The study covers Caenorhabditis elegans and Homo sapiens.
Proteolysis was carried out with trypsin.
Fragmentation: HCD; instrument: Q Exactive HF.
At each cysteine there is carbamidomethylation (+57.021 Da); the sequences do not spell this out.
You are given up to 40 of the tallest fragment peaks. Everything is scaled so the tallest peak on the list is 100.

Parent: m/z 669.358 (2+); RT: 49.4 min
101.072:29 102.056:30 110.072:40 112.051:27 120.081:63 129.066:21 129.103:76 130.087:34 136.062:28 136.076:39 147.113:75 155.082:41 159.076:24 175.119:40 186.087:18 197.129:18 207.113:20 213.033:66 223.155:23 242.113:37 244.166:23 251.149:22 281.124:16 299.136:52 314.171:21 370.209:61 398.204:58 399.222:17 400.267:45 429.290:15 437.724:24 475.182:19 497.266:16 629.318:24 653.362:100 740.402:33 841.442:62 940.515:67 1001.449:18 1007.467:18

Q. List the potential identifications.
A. PGSGVVTSPPTGGPK
Conf.: high

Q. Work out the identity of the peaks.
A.
147.113  y1 +K
244.166  y2 +P
653.362  y7
841.442  y9 +TS
940.515  y10 +V
155.082  b2 +PG
242.113  b3 +S
299.136  b4 +G
398.204  b5 +V
129.103  y1-H2O
130.087  y1-NH3
281.124  b4-H2O
370.209  a5
159.076  TG internal

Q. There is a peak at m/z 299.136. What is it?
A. m/z 299.136 represents b4, namely the first 4 residues (PGSG), charge 1+.